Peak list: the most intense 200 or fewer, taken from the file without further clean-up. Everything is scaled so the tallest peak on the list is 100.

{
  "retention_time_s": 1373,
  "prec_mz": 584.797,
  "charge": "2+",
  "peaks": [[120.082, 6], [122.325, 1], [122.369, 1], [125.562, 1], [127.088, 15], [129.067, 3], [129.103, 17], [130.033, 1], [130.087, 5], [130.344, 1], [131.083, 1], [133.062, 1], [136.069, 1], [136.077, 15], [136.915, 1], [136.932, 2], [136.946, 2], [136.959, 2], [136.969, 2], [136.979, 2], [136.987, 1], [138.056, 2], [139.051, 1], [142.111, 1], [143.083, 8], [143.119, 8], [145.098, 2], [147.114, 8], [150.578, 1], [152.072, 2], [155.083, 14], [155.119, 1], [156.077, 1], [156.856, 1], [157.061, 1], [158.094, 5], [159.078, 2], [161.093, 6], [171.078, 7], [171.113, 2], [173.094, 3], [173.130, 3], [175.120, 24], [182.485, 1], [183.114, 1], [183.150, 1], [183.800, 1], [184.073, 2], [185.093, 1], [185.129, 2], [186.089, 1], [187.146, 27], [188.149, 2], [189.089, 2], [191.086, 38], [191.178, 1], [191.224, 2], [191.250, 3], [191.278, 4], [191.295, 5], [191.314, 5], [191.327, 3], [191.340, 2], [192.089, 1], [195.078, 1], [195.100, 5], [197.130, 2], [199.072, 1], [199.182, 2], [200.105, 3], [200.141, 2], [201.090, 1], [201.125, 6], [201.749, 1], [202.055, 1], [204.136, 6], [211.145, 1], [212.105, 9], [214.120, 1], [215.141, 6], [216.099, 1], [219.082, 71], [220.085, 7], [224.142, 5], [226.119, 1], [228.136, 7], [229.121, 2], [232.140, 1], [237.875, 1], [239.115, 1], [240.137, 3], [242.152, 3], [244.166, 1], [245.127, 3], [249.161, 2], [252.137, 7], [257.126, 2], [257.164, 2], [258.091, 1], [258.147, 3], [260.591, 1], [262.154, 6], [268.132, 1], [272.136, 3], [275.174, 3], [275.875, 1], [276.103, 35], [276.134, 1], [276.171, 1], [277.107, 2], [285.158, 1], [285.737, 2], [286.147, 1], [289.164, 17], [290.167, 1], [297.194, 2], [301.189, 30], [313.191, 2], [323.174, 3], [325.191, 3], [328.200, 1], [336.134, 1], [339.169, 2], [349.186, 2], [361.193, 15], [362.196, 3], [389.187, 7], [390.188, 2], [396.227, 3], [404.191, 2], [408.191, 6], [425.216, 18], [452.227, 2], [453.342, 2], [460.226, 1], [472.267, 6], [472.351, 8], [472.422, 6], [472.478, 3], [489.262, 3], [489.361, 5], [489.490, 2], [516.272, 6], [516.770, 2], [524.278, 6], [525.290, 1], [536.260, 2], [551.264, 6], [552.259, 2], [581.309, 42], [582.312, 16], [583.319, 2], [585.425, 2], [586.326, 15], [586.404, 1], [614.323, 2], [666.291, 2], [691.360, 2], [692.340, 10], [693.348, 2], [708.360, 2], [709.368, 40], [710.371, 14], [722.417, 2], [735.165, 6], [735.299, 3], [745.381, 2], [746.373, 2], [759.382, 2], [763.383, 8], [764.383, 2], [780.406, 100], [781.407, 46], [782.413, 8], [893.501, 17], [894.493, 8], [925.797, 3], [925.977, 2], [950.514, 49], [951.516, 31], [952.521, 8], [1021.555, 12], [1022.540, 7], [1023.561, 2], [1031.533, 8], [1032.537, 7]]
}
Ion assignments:
| m/z | ion |
|---|---|
| 129.067 | int AG |
| 136.077 | Y immonium |
| 143.119 | int GI-CO |
| 155.083 | b2-CH4SO+ |
| 158.094 | y1-NH3+ |
| 171.113 | int GI |
| 175.120 | y1+ |
| 185.129 | int IA |
| 186.089 | int QG |
| 191.086 | a2+ |
| 200.105 | int AQ |
| 212.105 | b3-CH4SO+ |
| 219.082 | b2+ |
| 220.085 | b2+ isotope |
| 242.152 | int AGI |
| 245.127 | y2-NH3+ |
| 257.126 | int AQG |
| 258.091 | b3-H2O+ |
| 262.154 | y2+ |
| 276.103 | b3+ |
| 277.107 | b3+ isotope |
| 285.158 | int QGV |
| 313.191 | int IAQ |
| 325.191 | b4-CH4SO+ |
| 361.193 | a4+ |
| 362.196 | a4+ isotope |
| 389.187 | b4+ |
| 390.188 | b4+ isotope |
| 396.227 | b5-CH4SO+ |
| 408.191 | y3-NH3+ |
| 425.216 | y3+ |
| 460.226 | b5+ |
| 581.309 | y5+ |
| 582.312 | y5+ isotope |
| 583.319 | y5+ 2nd isotope |
| 691.360 | y6-H2O+ |
| 692.340 | y6-NH3+ |
| 693.348 | y6-NH3+ isotope |
| 709.368 | y6+ |
| 710.371 | y6+ isotope |
| 763.383 | y7-NH3+ |
| 764.383 | y7-NH3+ isotope |
| 780.406 | y7+ |
| 781.407 | y7+ isotope |
| 782.413 | y7+ 2nd isotope |
| 950.514 | y9+ |
| 951.516 | y9+ isotope |
| 952.521 | y9+ 2nd isotope |
| 1021.555 | y10+ |
Suggested sequence: M(ox)AGIAQGVYSR (prob. 99%)
Mods: oxidation on M1 | Molecular formula: C49H81N15O16S | Bond coverage: 9 of 10 | Protein match: Acyl-CoA dehydrogenase family member 11 (ACAD11, Q709F0) | Location: 316-326 | Protein's organism: Homo sapiens

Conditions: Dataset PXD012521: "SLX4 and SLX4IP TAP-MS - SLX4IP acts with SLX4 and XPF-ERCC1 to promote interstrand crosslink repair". Organism(s): Homo sapiens. Sample conditions: strain: HEK293T; material: cells; treatment: mitomycin C; dose: 100 ng/ml; time: 24 h; extract: tandem affinity purification (streptavidin and S-protein beads). Protease: trypsin. Mass spectrometer Q Exactive, fragmentation HCD.